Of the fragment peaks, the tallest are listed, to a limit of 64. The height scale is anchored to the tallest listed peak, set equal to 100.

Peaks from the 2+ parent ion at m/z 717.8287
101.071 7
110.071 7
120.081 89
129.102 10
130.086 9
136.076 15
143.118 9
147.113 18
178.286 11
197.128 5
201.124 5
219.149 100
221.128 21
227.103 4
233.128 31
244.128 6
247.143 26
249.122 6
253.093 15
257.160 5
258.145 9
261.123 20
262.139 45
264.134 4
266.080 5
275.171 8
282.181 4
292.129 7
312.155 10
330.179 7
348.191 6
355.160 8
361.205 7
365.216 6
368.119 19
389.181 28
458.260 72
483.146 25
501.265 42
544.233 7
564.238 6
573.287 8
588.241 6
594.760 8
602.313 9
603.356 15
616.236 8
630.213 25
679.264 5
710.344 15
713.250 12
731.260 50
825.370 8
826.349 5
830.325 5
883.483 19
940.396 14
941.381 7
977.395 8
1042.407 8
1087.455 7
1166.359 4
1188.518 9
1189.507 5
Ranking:
1. KEDLSQGTC[Carbamidomethyl]PGDK: 90%
Modified residues: carbamidomethylation on C9
Elemental formula: C57H95N17O24S
Matched intensity: 12%
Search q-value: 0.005
From protein: Zinc finger protein 805 (ZNF805, Q5CZA5)
Organism: Homo sapiens
Neutral mass: 1433.643 Da
Residues whose order the peaks leave open: K1-E2, D3-S5, Q6-G11
Identified fragments: {"immonium Q": 101.071, "y1-H2O": 129.102, "y1-NH3": 130.086, "y1": 147.113, "y2-H2O": 244.128, "b2": 258.145, "y2": 262.139, "b3-H2O": 355.160, "b5": 573.287}
Probably mixed in: PYQYPALTPEQK, charge 2, m/z 717.87; its peaks: b2 261.123, y2 275.171, b3 389.181, y4 501.265, y5 602.313, y8 883.483

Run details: Sampled organism(s): Homo sapiens. Sample details: material: conditioned medium; strain: follower subpopulation. Protein digestion was performed with trypsin. Mass spectrometer: Thermo Orbitrap Fusion Lumos Tribrid. Fragmentation method: HCD.